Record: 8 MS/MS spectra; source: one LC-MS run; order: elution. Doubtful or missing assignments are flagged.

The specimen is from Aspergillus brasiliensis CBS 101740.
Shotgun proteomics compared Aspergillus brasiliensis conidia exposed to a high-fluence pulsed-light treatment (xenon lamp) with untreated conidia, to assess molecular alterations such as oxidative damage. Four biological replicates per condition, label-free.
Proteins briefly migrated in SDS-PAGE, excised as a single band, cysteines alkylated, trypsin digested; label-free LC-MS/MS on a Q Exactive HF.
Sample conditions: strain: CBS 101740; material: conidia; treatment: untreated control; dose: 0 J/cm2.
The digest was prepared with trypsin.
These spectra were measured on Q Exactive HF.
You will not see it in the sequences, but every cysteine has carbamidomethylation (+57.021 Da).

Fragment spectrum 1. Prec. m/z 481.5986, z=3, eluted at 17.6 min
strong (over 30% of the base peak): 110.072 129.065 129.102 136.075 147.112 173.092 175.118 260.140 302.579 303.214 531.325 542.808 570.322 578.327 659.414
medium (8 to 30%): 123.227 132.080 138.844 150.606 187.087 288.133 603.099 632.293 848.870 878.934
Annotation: 175.118 [y1+ +R]; 303.214 [y2+ +K]; 531.325 [y4+ +VE]; 659.414 [y5+ +K]; 542.808 [y9++]; 578.327 [y10++ +A]; 288.133 [b2+ +TW]; 260.140 [a2+]
Sequences that fit:
1. TWAPDNVKVEKR	90%
Monoisotopic mass: 1441.7678 Da; Residues the ladder does not order: T1-W2, P4-V7, V9-E10

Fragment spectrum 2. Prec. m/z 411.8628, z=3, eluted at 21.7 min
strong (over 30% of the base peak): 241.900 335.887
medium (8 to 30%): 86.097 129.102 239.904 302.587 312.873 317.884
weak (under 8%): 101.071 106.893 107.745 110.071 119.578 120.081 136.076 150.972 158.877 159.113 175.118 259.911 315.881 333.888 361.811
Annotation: no ion series assigned
Sequences that fit: no peptide assigned

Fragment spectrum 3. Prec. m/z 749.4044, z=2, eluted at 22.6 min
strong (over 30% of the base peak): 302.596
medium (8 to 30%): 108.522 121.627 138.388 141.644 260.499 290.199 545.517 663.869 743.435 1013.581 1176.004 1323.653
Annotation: 743.435 [y6+]; 1013.581 [y9+ +AAQ]
Sequences that fit:
1. ATPSQAAQNQQIIK	60%

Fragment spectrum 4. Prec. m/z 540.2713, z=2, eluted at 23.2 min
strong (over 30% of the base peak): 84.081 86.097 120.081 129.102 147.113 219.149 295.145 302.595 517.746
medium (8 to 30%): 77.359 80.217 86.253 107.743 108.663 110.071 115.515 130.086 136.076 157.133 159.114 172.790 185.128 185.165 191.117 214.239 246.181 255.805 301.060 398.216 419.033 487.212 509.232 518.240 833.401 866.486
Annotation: no ion series assigned
Sequences that fit: no peptide assigned

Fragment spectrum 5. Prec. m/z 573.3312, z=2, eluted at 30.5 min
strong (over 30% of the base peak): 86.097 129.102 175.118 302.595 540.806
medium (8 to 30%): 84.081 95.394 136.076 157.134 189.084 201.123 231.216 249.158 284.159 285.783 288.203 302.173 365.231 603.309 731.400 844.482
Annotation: 175.118 [y1+ +R]; 288.203 [y2+ +L]; 603.309 [y5+ +DAE]; 731.400 [y6+ +K]; 844.482 [y7+ +L]; 189.084 [b2+ +TS]; 302.173 [b3+ +L]; 284.159 [b3-H2O+]; 201.123 [int. SL]; 84.081 [imm K-NH3]; 86.097 [imm L/I]
Sequences that fit:
1. TSLLKDAELR	95%
Monoisotopic mass: 1144.6452 Da; Residues the ladder does not order: T1-S2, D6-E8

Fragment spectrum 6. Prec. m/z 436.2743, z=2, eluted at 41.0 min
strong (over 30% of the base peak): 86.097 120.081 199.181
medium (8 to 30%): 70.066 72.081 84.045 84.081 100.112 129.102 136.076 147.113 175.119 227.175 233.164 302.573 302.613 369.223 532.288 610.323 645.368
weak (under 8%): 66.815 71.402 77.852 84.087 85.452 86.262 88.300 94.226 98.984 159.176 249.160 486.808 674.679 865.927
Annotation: 175.119 [y1+ +R]; 369.223 [y3+ +PP]; 532.288 [y4+ +Y]; 645.368 [y5+ +I]; 227.175 [b2+ +LI]; 199.181 [a2+]; 70.066 [imm P]; 86.097 [imm L/I]; 136.076 [imm Y]
Sequences that fit:
1. LIIYPPR	70%

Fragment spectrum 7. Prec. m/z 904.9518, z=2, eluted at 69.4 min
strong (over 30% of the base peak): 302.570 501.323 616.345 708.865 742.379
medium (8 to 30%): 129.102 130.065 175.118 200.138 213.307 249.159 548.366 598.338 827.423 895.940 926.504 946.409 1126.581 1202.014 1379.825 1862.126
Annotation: no ion series assigned
Sequences that fit: unknown

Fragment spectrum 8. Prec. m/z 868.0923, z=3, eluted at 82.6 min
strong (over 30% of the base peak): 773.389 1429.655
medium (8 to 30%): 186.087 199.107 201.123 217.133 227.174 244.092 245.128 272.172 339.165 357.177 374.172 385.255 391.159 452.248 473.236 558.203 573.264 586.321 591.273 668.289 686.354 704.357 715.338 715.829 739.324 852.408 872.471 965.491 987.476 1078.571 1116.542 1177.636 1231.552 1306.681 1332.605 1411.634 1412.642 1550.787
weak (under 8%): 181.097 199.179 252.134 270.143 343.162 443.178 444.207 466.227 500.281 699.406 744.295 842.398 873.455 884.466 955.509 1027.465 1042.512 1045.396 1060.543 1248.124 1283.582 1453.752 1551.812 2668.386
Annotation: no ion series assigned
Sequences that fit: none found